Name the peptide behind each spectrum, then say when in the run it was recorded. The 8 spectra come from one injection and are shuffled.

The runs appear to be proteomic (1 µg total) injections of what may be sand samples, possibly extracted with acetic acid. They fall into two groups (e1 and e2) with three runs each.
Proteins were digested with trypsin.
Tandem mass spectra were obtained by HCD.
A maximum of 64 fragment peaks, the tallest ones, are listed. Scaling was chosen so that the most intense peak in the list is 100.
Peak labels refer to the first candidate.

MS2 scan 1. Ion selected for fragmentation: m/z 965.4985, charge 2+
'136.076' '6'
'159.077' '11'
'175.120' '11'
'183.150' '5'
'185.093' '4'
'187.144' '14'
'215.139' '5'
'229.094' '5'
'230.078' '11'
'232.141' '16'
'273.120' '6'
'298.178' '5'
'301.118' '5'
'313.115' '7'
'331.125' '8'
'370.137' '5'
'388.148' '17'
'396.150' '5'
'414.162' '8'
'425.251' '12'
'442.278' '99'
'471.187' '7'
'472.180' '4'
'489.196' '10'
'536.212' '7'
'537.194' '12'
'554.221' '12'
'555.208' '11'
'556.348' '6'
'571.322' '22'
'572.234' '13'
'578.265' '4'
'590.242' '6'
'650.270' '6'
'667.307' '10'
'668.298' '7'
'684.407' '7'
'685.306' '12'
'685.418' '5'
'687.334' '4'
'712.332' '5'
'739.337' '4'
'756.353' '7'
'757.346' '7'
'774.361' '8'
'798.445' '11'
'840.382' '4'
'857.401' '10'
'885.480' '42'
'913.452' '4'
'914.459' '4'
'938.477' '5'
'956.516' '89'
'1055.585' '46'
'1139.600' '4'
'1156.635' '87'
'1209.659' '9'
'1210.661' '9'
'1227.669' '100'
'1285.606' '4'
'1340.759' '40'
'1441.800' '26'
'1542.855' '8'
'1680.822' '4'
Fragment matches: y1 +R at 175.120; y2 +G at 232.141; y4 +PI at 442.278; y5 +E at 571.322; y6 +L at 684.407; y7 +N at 798.445; y8 +S at 885.480; y9 +A at 956.516; y10 +V at 1055.585; y11 +T at 1156.635; y12 +A at 1227.669; y13 +L at 1340.759; y14 +T at 1441.800; y15 +T at 1542.855; b2 +SA at 159.077; b3 +N at 273.120; b4 +D at 388.148; b5 +T at 489.196; b6 +T at 590.242; b8 +LA at 774.361; y4-NH3 at 425.251; y11-NH3 at 1139.600; y12-H2O at 1209.659; b4-H2O at 370.137; b5-H2O at 471.187; b6-H2O at 572.234; b8-H2O at 756.353; b8-NH3 at 757.346; b9-H2O at 857.401; internal-TL-CO at 187.144; internal-TL at 215.139; internal-ND at 230.078; internal-NDT-H2O at 313.115; internal-NDT at 331.125; y12-H2O iso1 at 1210.661
Putative peptide: SANDTTLATVASNLEPIGR
Chance of being right: 99%
Elution time: 58.9 minutes

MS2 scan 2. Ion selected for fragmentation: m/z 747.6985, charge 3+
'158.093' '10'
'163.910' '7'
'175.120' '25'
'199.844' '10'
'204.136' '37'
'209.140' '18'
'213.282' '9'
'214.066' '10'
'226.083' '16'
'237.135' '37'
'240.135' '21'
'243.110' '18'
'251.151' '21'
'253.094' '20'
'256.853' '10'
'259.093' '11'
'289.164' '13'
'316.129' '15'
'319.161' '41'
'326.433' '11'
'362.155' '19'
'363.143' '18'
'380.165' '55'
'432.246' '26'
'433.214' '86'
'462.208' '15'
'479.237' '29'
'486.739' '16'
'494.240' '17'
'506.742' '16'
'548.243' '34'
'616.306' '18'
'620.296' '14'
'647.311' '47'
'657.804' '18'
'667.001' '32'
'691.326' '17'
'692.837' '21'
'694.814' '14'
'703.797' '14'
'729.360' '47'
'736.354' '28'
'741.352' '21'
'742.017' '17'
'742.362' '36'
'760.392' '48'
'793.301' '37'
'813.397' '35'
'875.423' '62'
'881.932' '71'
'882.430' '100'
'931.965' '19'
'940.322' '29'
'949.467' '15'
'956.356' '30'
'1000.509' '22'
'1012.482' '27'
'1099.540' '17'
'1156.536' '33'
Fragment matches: y1 +R at 175.120; y4 +GNS at 433.214; y5 +D at 548.243; y6 +V at 647.311; y7 +I at 760.392; y8 +D at 875.423; y9 +H at 1012.482; y9 2+ at 506.742; y11 +GS at 1156.536; y15 2+ at 813.397; y16 2+ +H at 881.932; y18 3+ +HV at 667.001; b2 +NQ at 243.110; b3 +H at 380.165; b4 +V at 479.237; b5 +H at 616.306; b8 2+ +LEN at 486.739; b13 2+ at 741.352; y1-NH3 at 158.093; b2-NH3 at 226.083; b3-H2O at 362.155; b3-NH3 at 363.143; b4-NH3 at 462.208; prec-NH3 3+ at 742.017; internal-HV-CO at 209.140; internal-HV at 237.135; internal-HL at 251.151; internal-HD at 253.094; internal-HLEN at 494.240; y16 2+ iso1 at 882.430
Putative peptide: NQHVHLENLGSHDIVDGNSR
Chance of being right: 99%
Elution time: 26.7 minutes

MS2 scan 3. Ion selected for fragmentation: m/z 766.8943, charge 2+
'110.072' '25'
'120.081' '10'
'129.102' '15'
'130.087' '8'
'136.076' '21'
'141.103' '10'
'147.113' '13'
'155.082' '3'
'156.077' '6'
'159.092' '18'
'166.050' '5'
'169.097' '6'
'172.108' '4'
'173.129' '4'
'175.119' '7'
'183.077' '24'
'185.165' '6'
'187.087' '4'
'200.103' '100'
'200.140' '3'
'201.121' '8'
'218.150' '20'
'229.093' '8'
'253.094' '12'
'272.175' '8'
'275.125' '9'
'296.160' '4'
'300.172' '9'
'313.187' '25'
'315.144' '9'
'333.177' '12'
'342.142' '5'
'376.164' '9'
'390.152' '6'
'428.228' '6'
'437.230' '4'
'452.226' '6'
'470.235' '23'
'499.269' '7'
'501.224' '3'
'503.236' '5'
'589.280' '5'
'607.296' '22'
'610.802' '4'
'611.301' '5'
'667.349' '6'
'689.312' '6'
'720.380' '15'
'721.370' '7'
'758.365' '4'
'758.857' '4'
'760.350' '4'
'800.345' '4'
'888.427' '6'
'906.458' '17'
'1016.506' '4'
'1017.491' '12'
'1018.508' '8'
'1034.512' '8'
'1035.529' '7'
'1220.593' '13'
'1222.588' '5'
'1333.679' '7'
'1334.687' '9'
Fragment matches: y1 +K at 147.113; y2 +A at 218.150; y3 +D at 333.177; y4 +H at 470.235; y5 +H at 607.296; y6 +L at 720.380; y7 +W at 906.458; y8 +Q at 1034.512; y9 +W at 1220.593; y9 2+ at 610.802; y10 +L at 1333.679; y10 2+ at 667.349; b2 +AQ at 200.103; b3 +L at 313.187; b4 +W at 499.269; y1-H2O at 129.102; y1-NH3 at 130.087; y2-H2O at 200.140; y2-NH3 at 201.121; y4-H2O at 452.226; y5-H2O at 589.280; y8-H2O at 1016.506; y8-NH3 at 1017.491; b2-NH3 at 183.077; b3-NH3 at 296.160; a2 at 172.108; internal-HD at 253.094; internal-LW-CO at 272.175; internal-HH at 275.125; internal-LW at 300.172; internal-WQ at 315.144; internal-HHD at 390.152; internal-QLW at 428.228; internal-WLH at 437.230; internal-WQW at 501.224; internal-LHHD at 503.236; imm H at 110.072; imm W at 159.092; y9 2+ iso1 at 611.301; y10 iso1 at 1334.687
Putative peptide: AQLWQWLHHDAK
Chance of being right: 99%
Elution time: 45.8 minutes

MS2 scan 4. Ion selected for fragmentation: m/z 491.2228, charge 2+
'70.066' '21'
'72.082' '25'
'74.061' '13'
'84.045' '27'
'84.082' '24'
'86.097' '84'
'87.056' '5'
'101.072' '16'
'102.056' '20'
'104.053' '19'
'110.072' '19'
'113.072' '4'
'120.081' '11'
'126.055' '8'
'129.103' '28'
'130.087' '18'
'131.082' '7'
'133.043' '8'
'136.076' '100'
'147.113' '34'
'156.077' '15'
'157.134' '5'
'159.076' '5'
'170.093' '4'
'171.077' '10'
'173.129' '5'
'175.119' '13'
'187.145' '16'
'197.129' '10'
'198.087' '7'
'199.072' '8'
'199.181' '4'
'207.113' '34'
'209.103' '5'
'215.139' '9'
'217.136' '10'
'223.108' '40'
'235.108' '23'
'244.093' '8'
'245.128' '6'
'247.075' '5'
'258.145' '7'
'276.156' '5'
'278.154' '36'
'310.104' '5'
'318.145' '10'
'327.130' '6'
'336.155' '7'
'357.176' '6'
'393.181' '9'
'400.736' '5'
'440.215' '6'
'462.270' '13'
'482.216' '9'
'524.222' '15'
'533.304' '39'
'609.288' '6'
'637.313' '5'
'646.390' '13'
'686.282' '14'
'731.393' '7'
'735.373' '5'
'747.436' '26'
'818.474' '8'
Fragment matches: y1 +K at 147.113; y2 +M at 278.154; y3 +D at 393.181; y4 +M at 524.222; y1-H2O at 129.103; y1-NH3 at 130.087; b2-H2O at 198.087; b2-NH3 at 199.072; b3-H2O at 327.130; b4-H2O at 440.215; b6-H2O at 686.282; a1 at 101.072; prec-H2O 2+ at 482.216; imm E-H2O at 84.045; imm K-NH3 at 84.082; imm L/I at 86.097; imm E at 102.056; imm M at 104.053
Putative peptide: QSEIMDMK
Chance of being right: 99%
Another precursor seems to contribute: YATLATVSR/2 at m/z 491.27, with y1 at 175.119; b2 at 235.108; b3 at 336.155; y4 at 462.270; y5 at 533.304; y6 at 646.390; y7 at 747.436; y8 at 818.474
Elution time: 23.5 minutes

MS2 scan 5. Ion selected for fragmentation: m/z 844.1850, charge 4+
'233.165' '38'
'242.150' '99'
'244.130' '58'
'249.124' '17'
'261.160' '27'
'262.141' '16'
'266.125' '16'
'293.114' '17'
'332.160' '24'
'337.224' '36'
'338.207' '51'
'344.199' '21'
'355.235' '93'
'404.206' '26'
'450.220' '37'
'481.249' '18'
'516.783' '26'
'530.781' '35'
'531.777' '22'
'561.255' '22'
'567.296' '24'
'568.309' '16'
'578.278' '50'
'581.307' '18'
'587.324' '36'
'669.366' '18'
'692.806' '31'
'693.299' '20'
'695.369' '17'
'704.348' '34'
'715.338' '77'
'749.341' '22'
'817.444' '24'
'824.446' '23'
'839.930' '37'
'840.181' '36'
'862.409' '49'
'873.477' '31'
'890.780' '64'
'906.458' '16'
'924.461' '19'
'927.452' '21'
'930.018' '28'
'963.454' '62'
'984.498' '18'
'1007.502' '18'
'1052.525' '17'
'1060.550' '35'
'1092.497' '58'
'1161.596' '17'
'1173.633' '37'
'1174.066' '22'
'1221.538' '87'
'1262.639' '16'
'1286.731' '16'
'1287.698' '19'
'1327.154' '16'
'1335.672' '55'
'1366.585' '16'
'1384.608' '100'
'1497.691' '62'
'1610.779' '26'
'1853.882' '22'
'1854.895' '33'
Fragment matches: y2 +DK at 262.141; y4 +ST at 450.220; y5 +Q at 578.278; y6 +H at 715.338; y7 +F at 862.409; y8 +T at 963.454; y9 +E at 1092.497; y10 +E at 1221.538; y11 +Y at 1384.608; y11 2+ at 692.806; y12 +L at 1497.691; y12 2+ at 749.341; y13 +I at 1610.779; y16 +SGV at 1853.882; y16 2+ at 927.452; y18 2+ +HI at 1052.525; y23 2+ at 1335.672; y23 3+ at 890.780; y24 3+ +T at 924.461; b2 +QL at 242.150; b3 +L at 355.235; y2-H2O at 244.130; y5-NH3 at 561.255; y11-H2O at 1366.585; y23-NH3 2+ at 1327.154; b3-H2O at 337.224; b3-NH3 at 338.207; b12-H2O 2+ at 695.369; b16-H2O 2+ at 873.477; b17-H2O 2+ at 930.018; prec-NH3 4+ at 839.930; internal-LF-CO at 233.165; internal-FT at 249.124; internal-LF at 261.160; internal-QH at 266.125; internal-YE at 293.114; internal-PNLNQH at 704.348; prec-NH3 4+ iso1 at 840.181; y16 iso1 at 1854.895
Putative peptide: QLLFTTPNLNQHISGVILYEETFHQSTDK
Chance of being right: 99%
Elution time: 71.7 minutes

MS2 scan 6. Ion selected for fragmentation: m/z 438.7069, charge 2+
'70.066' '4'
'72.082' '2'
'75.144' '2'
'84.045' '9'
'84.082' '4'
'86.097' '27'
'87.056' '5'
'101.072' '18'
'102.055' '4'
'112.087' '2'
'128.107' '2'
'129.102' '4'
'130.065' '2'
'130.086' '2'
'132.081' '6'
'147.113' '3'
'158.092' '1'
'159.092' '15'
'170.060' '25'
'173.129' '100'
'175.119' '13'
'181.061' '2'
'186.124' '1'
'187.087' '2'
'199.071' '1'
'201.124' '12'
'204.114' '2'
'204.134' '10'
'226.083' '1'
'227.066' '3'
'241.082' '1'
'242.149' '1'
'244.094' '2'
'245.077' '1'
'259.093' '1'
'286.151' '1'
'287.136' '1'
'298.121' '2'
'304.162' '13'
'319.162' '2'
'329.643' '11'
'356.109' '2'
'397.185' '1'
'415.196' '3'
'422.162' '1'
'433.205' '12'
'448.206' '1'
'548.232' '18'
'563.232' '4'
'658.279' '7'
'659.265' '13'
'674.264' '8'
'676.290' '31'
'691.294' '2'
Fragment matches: y1 +R at 175.119; y2 +E at 304.162; y3 +E at 433.205; y4 +D at 548.232; y5 +Q at 676.290; b2 +SL at 201.124; y1-NH3 at 158.092; y2-H2O at 286.151; y2-NH3 at 287.136; y3-H2O at 415.196; y5-H2O at 658.279; y5-NH3 at 659.265; y5-H2O 2+ at 329.643; a2 at 173.129; internal-DE-H2O at 227.066; internal-EE-H2O at 241.082; internal-LQ at 242.149; internal-QD at 244.094; internal-DE at 245.077; internal-EE at 259.093; imm E-H2O at 84.045; imm L/I at 86.097; imm Q at 101.072; imm E at 102.055; imm R-NH3 at 112.087
Putative peptide: SLQDEER
Chance of being right: 99%
Elution time: 9.7 minutes

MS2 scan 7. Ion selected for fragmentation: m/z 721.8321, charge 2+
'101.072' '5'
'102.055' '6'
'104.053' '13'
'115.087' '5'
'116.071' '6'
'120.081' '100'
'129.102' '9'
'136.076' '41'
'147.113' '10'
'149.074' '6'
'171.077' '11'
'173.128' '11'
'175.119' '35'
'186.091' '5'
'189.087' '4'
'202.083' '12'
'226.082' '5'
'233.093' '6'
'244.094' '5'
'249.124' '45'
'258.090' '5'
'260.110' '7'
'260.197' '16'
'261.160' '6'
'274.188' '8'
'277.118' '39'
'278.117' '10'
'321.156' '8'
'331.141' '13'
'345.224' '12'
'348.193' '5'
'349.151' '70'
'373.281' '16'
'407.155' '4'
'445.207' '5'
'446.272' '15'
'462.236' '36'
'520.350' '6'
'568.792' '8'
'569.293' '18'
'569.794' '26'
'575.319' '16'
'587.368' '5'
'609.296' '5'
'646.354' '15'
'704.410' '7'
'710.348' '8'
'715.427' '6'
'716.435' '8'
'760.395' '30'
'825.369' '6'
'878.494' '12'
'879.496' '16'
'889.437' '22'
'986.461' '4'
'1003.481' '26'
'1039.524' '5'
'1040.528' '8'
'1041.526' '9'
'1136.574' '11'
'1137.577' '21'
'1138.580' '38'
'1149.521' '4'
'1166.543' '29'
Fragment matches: y1 +R at 175.119; y2 +V at 274.188; y3 +A at 345.224; y4 +T at 446.272; y5 +E at 575.319; y6 +A at 646.354; y7 +N at 760.395; y8 +E at 889.437; y9 +N at 1003.481; y10 +Y at 1166.543; b2 +FE at 277.118; y9-NH3 at 986.461; y10-NH3 at 1149.521; a2 at 249.124; internal-NE-H2O at 226.082; internal-NE at 244.094; internal-EYN at 407.155; imm E at 102.055; imm F at 120.081; imm Y at 136.076
Putative peptide: FEYNENAETAVR
Chance of being right: 99%
Elution time: 29.1 minutes

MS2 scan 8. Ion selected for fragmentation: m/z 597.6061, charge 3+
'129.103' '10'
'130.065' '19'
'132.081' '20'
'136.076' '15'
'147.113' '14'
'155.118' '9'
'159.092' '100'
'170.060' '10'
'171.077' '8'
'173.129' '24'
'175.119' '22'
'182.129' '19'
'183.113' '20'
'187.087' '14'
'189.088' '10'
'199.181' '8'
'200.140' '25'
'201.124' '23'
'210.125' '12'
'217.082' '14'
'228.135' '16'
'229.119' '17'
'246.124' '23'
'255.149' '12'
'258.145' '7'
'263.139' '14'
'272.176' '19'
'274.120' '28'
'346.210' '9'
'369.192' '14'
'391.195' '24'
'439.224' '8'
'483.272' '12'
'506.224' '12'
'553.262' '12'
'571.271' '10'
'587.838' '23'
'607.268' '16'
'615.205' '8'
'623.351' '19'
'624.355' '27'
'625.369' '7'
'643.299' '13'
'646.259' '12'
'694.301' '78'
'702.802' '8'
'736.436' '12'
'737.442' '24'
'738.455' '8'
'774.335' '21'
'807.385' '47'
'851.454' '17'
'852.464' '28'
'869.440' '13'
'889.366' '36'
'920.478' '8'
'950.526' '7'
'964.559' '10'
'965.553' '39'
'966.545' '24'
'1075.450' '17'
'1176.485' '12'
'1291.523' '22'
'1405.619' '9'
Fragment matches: y1 +K at 147.113; y3 +AQ at 346.210; y4 +H at 483.272; y5 +C(cam) at 643.299; y6 +M at 774.335; y7 +D at 889.366; y8 +W at 1075.450; y9 +T at 1176.485; y10 +D at 1291.523; y10 2+ at 646.259; y11 2+ +L at 702.802; b2 +LS at 201.124; y1-H2O at 129.103; y2-NH3 at 258.145; y11-NH3 2+ at 694.301; b2-H2O at 183.113; b3-H2O at 369.192; a2 at 173.129; imm W at 159.092
Putative peptide: LSWLDTWDMC(cam)HAQK
Chance of being right: 99%
Another precursor seems to contribute: TDGPTVINALISTDSER/3 at m/z 596.97, with y1 at 175.119; b2 at 217.082; y3 at 391.195; y4 at 506.224; b6 at 571.271; y5 at 607.268; y7 at 807.385; b9 at 869.440
Elution time: 59.4 minutes